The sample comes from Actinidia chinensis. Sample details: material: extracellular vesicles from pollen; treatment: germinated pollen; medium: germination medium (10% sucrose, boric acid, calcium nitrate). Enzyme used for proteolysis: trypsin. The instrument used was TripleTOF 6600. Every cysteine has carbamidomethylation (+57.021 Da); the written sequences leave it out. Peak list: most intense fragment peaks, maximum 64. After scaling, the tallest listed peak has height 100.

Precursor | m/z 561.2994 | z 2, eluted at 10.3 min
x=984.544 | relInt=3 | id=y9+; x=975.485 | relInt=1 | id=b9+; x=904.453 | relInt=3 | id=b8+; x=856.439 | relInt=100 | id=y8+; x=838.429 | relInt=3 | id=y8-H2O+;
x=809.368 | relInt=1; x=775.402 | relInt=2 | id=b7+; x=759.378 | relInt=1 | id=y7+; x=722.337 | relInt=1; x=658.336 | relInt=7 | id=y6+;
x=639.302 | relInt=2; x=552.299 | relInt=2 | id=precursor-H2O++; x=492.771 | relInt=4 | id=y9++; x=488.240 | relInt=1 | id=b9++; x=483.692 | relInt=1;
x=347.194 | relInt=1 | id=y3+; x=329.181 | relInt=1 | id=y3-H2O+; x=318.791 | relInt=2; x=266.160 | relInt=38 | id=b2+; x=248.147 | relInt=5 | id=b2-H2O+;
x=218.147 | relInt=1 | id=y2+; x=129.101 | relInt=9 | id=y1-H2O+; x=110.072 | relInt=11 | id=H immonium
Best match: HKPTPVDEAK (confidence 0.99)
Modifications: none
Bonds covered: 7 of 9
Organism: Actinidia chinensis
Neutral mass: 1120.584 Da